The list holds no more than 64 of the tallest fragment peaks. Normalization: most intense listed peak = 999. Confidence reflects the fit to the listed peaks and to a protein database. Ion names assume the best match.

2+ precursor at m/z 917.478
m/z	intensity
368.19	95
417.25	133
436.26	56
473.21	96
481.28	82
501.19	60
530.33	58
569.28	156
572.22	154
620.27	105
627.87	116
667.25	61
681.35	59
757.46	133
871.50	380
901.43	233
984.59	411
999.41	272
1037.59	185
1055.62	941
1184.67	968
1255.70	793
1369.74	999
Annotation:
417.25	y3 +LER
530.33	y4 +L
757.46	y6 +NL
871.50	y7 +N
984.59	y8 +L
1055.62	y9 +A
1184.67	y10 +E
1255.70	y11 +A
1369.74	y12 +N
481.28	b5-H3PO4
681.35	b7-H3PO4
Peptide matches: {"LAS(ph)LNAEALNNLLLER": "99%"}
PTMs: phosphorylation on S3; Molecular formula: C76H133N22O28P; Explained intensity: 76%; Cleavages seen: 9 of 15; From protein: Bromo adjacent homology domain-containing 1 protein (BAHD1, Q8TBE0); Protein positions: 119-134; Species: Homo sapiens; Observed mass: 1832.941 Da; Stretches of unproven order: L1-L4, N11-L12, L14-R16

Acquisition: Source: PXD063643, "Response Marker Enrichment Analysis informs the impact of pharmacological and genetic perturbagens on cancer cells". Organism(s): Homo sapiens. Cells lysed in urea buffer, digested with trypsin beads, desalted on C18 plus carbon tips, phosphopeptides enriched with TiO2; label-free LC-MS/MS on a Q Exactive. The sample: strain: P31/FUJ; material: acute myeloid leukaemia cell line cells; health: acute myeloid leukaemia; treatment: cytarabine; dose: 2 µM; time: 6 h; extract: phosphopeptide enrichment (TiO2). The proteins were cleaved with trypsin. The experiment used Q Exactive as its mass spectrometer.